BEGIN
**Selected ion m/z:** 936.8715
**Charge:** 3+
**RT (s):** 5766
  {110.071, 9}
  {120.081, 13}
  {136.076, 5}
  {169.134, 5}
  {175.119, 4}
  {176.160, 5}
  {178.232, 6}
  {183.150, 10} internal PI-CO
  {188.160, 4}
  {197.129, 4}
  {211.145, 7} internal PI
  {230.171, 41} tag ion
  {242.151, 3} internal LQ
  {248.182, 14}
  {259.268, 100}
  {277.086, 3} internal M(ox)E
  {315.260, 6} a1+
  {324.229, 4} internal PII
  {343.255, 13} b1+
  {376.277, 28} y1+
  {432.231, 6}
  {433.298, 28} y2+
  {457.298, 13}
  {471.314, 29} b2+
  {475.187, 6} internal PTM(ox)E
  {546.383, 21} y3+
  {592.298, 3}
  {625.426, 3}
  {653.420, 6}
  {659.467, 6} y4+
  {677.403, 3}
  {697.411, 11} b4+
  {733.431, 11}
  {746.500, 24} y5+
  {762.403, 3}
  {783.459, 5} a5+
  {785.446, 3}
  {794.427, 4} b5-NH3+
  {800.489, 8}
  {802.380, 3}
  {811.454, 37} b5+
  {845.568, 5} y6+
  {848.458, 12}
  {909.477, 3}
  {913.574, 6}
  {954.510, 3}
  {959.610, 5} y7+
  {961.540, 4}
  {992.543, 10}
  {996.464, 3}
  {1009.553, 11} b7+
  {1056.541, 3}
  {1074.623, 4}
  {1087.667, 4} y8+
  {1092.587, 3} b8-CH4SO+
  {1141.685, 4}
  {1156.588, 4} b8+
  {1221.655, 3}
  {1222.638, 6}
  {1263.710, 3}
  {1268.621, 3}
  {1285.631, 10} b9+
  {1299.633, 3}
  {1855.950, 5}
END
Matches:
1. (tmt)-LQPENPTM(ox)EPIILQNVSILGK(tmt) [99%]
Modifications: a TMT 6/10/11-plex tag on the N-terminus, oxidation on M8 and a TMT 6/10/11-plex tag on K21
Molecular formula: C120[13C]8H216N28[15N]2O37S
Mass error: +1.9 ppm
Cleavages seen: 15 of 20
Protein: LexA repressor (lexA, P31080)
Location: 176-196
Species: Bacillus subtilis
Neutral mass: 2807.593 Da
Stretches of unproven order: P3-E4, P6-T7, P10-L13

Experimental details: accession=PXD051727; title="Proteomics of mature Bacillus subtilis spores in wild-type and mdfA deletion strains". Organism: Bacillus subtilis PY79. Recorded for this sample: strain: PY79; material: mature spores; extract: high pH reversed-phase peptide fraction; fraction: 5. The sample was digested using trypsin. Measurements were performed with Orbitrap Fusion as the instrument.